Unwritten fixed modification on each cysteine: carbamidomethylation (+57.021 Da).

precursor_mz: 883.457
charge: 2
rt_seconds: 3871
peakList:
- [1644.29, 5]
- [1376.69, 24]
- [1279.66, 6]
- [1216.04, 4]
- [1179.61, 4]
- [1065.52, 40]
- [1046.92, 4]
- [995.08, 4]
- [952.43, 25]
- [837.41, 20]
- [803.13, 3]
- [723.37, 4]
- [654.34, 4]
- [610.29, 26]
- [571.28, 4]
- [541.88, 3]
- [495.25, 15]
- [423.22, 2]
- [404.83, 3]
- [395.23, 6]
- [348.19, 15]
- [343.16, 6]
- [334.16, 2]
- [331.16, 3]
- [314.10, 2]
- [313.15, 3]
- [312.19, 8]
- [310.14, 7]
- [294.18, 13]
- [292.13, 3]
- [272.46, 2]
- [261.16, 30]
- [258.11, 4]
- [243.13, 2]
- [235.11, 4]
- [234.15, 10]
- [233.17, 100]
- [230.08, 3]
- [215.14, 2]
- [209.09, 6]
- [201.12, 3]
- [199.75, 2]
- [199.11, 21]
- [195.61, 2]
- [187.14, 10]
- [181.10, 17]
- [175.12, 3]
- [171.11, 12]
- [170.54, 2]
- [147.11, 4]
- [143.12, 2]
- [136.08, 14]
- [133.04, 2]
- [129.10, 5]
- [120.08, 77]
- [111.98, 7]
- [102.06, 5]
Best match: FIEPTILDNIDFNSK
Probability correct: 99%
Runners-up: none found
Mods: none
Molecular formula: C81H124N18O26
Share of listed intensity explained: 81%
Bonds covered: 12 of 14
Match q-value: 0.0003
Protein match: Aldehyde dehydrogenase (TPE_1189, S6A8E4)
Neutral mass: 1764.899 Da
Matched peaks: y1 at 147.11, y2 at 234.15, y3 at 348.19, y4 at 495.25, y5 at 610.29, y6 at 723.37, y7 at 837.41, y8 at 952.43, y9 at 1065.52, y11 at 1279.66, y12 at 1376.69, b2 at 261.16, y1-H2O at 129.10, y3-NH3 at 331.16, a2 at 233.17, PT-CO internal at 171.11, PT-H2O internal at 181.10, TI-CO internal at 187.14, PT internal at 199.11, TI internal at 215.14, DN internal at 230.08, IE internal at 243.13, PTI-H2O internal at 294.18, PTI internal at 312.19, LDN internal at 343.16, immonium E at 102.06, immonium F at 120.08

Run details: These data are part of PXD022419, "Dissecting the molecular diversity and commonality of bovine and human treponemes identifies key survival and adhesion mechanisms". The sample: organism: Treponema pedis; material: cell pellet. The proteins were cleaved with trypsin. Spectra from Q Exactive.